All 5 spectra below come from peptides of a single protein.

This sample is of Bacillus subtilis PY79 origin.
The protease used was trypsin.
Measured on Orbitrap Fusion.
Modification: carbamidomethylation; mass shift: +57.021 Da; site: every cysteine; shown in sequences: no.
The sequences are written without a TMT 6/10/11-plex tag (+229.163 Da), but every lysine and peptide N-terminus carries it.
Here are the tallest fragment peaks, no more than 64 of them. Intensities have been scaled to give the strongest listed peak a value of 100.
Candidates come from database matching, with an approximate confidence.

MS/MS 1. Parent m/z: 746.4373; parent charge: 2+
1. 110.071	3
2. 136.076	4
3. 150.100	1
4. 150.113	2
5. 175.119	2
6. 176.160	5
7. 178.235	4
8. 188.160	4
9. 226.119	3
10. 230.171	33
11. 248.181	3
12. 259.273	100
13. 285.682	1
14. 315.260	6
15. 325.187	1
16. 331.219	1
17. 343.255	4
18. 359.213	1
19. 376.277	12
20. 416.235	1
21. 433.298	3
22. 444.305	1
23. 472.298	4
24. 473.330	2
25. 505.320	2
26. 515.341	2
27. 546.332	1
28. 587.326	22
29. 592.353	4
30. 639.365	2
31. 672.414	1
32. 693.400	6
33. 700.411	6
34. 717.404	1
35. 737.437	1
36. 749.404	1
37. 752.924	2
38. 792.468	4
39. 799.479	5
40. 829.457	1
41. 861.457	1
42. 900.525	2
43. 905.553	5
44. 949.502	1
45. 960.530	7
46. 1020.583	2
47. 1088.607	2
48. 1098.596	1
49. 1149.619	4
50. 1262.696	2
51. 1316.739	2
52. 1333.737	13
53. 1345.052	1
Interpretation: IEDIVTSEK
P(correct): 99%
Other candidates: none in contention
Ions assigned: cleaved tag (230.171), a(1) (315.260), b(1) (343.255), y(1) (376.277), a(2) (444.305), b(2) (472.298), y(2) (505.320), b(3) (587.326), y(3) (592.353), a(4) (672.414), y(4) (693.400), b(4) (700.411), precursor-H2O++ (737.437), y(5) (792.468), b(5) (799.479), b(6) (900.525), y(6) (905.553), y(7) (1020.583), b(8)-H2O (1098.596), y(8) (1149.619)

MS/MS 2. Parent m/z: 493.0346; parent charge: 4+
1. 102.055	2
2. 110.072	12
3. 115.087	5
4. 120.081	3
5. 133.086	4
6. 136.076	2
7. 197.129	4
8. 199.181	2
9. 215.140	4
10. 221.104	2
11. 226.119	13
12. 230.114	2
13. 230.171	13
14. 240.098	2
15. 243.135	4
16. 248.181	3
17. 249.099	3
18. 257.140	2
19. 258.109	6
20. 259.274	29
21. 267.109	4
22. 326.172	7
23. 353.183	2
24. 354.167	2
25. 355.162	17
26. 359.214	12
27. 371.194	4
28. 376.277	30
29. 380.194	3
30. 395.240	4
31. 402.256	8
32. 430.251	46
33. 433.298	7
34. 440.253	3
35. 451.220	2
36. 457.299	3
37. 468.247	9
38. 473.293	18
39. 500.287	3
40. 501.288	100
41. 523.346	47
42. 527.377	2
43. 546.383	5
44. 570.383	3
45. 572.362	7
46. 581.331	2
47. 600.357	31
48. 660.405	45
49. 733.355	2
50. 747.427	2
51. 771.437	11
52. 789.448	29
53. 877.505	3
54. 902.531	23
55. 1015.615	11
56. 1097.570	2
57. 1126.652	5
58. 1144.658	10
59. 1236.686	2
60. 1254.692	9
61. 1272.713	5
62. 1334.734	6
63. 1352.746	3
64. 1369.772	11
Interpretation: EAAVPQEIIEHFK
P(correct): 99%
Other candidates: none in contention
Ions assigned: imm. E (102.055), imm. H (110.072), imm. F (120.081), int. VP (197.129), int. EI-CO (215.140), int. PQ (226.119), int. QE-CO (230.114), cleaved tag (230.171), int. QE-H2O (240.098), int. EI (243.135), int. EH-H2O (249.099), int. QE (258.109), int. EH (267.109), int. QEI-H2O (353.183), int. PQE (355.162), b(1) (359.214), int. QEI (371.194), y(1) (376.277), int. IEH (380.194), a(2) (402.256), b(2) (430.251), int. PQEI (468.247), a(3) (473.293), b(3) (501.288), y(2) (523.346), a(4) (572.362), int. PQEII (581.331), b(4) (600.357), y(3) (660.405), y(4)-H2O (771.437), y(4) (789.448), y(5) (902.531), y(6) (1015.615), y(7)-H2O (1126.652), y(7) (1144.658), y(8) (1272.713), y(9)-NH3 (1352.746), y(9) (1369.772)

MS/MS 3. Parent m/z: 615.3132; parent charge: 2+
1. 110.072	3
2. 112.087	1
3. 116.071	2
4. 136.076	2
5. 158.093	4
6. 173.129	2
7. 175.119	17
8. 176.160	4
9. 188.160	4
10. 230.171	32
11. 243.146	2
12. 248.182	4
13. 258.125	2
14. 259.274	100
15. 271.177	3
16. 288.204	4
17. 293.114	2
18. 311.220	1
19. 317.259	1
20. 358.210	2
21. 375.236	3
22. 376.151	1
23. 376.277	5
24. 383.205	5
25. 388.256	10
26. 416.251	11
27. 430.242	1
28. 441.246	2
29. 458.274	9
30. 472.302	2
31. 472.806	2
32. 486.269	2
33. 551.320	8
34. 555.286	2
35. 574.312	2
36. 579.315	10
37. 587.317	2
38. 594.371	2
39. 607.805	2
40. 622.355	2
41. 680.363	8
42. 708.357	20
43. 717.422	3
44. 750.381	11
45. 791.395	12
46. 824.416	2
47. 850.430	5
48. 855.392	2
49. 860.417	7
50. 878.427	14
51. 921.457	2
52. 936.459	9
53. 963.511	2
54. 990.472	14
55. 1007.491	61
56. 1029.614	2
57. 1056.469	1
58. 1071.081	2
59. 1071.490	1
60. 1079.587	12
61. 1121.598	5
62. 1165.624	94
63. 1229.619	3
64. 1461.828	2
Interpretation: WYEM[Oxidation]SIR
P(correct): 99%
Other candidates: none in contention
Ions assigned: imm. R-NH3 (112.087), imm. Y (136.076), y(1)-NH3 (158.093), y(1) (175.119), cleaved tag (230.171), y(2)-NH3 (271.177), y(2) (288.204), y(3)-NH3 (358.210), y(3) (375.236), a(1) (388.256), b(1) (416.251), y(4)-CH4SO (458.274), a(2) (551.320), b(2) (579.315), y(5)-CH4SO (587.317), a(3) (680.363), b(3) (708.357), y(6)-CH4SO (750.381), b(4)-CH4SO (791.395), b(4) (855.392), b(5)-CH4SO (878.427), precursor (1229.619)

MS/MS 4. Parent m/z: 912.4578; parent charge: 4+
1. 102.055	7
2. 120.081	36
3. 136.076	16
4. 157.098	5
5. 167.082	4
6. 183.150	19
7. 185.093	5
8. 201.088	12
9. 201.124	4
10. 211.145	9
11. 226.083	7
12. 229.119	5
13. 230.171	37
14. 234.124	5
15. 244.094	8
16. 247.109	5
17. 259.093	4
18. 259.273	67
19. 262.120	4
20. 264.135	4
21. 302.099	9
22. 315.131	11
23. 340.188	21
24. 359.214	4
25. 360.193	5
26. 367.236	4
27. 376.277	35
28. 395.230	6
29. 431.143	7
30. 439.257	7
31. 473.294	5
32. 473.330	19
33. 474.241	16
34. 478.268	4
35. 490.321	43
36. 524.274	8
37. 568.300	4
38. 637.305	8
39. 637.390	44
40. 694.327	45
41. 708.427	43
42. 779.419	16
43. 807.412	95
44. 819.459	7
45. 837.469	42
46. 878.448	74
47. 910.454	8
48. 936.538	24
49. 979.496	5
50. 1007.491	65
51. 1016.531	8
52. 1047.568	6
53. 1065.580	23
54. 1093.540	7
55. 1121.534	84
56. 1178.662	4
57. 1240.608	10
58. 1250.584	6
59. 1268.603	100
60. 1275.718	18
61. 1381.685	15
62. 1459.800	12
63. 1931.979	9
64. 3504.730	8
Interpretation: EDYGIAENFLYTLNGEEPSPIEVEAFNK
P(correct): 99%
Other candidates: none in contention
Ions assigned: imm. E (102.055), imm. F (120.081), imm. Y (136.076), int. PS-CO (157.098), int. PS-H2O (167.082), int. PI-CO (183.150), int. PS (185.093), int. AE (201.088), int. EV-CO (201.124), int. PI (211.145), int. EN-H2O (226.083), int. EV (229.119), cleaved tag (230.171), int. NF-CO (234.124), int. EN (244.094), int. EE (259.093), int. NF (262.120), int. AEN (315.131), int. PIE (340.188), b(1) (359.214), y(1) (376.277), int. PSPI (395.230), int. PIEV (439.257), y(2)-NH3 (473.294), b(2) (474.241), y(2) (490.321), int. PSPIE (524.274), int. PIEVE (568.300), b(3) (637.305), y(3) (637.390), b(4) (694.327), y(4) (708.427), a(5) (779.419), b(5) (807.412), y(5)-H2O (819.459), y(5) (837.469), b(6) (878.448), y(6) (936.538), a(7) (979.496), b(7) (1007.491), y(7)-H2O (1047.568), y(7) (1065.580), a(8) (1093.540), b(8) (1121.534), y(8) (1178.662), a(9) (1240.608), b(9)-H2O (1250.584), b(9) (1268.603), y(9) (1275.718), b(10) (1381.685), y(11) (1459.800)

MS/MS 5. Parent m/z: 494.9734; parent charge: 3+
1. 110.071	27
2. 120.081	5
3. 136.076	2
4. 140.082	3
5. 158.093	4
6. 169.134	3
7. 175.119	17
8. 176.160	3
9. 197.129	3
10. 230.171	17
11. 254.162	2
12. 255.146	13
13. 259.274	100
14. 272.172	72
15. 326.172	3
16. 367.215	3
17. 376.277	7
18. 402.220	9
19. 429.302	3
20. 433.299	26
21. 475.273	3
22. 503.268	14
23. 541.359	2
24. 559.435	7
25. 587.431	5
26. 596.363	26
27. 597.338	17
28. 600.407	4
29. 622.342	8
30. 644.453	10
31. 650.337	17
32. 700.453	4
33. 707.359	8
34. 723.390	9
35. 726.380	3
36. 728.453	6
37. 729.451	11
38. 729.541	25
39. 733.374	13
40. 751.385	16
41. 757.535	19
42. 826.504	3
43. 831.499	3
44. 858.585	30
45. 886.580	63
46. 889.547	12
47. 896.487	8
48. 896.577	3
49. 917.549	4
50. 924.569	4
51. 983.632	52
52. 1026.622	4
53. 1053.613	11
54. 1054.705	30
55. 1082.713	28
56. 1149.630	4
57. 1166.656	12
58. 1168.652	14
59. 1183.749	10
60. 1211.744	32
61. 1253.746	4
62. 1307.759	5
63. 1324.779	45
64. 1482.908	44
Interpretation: KGLEPVEPR
P(correct): 99%
Other candidates: none in contention
Ions assigned: y(1)-NH3 (158.093), y(1) (175.119), cleaved tag (230.171), y(2)-H2O (254.162), y(2)-NH3 (255.146), y(2) (272.172), int. EPV (326.172), a(1) (559.435), b(1) (587.431), y(5) (597.338), b(2) (644.453), y(6) (726.380), a(3) (729.541), b(3) (757.535), a(4) (858.585), b(4) (886.580), y(8) (896.487), b(5) (983.632), a(7) (1183.749), b(7) (1211.744), precursor (1482.908)

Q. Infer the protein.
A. Citrate synthase 2 (citZ, P39120).

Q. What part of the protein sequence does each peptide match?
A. EAAVPQEIIEHFK (69-81), KGLEPVEPR (139-147), EDYGIAENFLYTLNGEEPSPIEVEAFNK (148-175), WYEMSIR (286-292), IEDIVTSEK (293-301).

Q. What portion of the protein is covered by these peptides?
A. 18% coverage, from 66 of 372 residues.